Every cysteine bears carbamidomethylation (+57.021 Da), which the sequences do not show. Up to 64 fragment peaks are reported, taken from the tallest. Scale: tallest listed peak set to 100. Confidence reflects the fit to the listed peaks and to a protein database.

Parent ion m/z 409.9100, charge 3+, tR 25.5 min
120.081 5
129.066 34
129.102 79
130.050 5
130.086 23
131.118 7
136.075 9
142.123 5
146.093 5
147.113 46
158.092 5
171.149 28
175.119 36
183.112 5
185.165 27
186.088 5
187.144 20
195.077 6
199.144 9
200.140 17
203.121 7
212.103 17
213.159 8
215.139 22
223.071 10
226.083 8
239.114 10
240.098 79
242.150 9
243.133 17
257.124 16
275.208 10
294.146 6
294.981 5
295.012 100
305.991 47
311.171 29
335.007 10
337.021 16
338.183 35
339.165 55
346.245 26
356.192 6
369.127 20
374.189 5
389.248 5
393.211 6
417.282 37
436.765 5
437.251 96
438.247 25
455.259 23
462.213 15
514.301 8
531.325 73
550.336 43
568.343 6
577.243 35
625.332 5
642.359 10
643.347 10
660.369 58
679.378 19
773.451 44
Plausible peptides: {"QQVVLENAAKK": "fairly confident"}
Calculated mass: 1226.6983 Da; Precursor error: +8.0 ppm; Explained intensity: 65%; Bond coverage: 10 of 10; Protein match: Exosome complex component 10 (EXOSC10, Q01780); Species: Homo sapiens; Order taken from the database: none
What each peak is: y1-18 = 129.102 | y1-17 = 130.086 | y1 = 147.113 | internal-NA-28 = 158.092 | internal-VV-28 = 171.149 | internal-VL-28 = 185.165 | internal-NA = 186.088 | internal-VV = 199.144 | internal-AK = 200.140 | internal-VL = 213.159 | internal-LE-28 = 215.139 | b2-18 = 239.114 | b2-17 = 240.098 | internal-LE = 243.133 | b2 = 257.124 | y2 = 275.208 | b3-18 = 338.183 | b3-17 = 339.165 | y3 = 346.245 | b3 = 356.192 | y4 = 417.282 | y8(2+) = 436.765 | b4-18 = 437.251 | b4 = 455.259 | y5-17 = 514.301 | y5 = 531.325 | y10(2+) = 550.336 | b5 = 568.343 | y6-18 = 642.359 | y6-17 = 643.347 | y6 = 660.369 | b6-18 = 679.378 | y7 = 773.451

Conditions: Organism: Homo sapiens. Proteolysis: trypsin. Peptides were fragmented with HCD.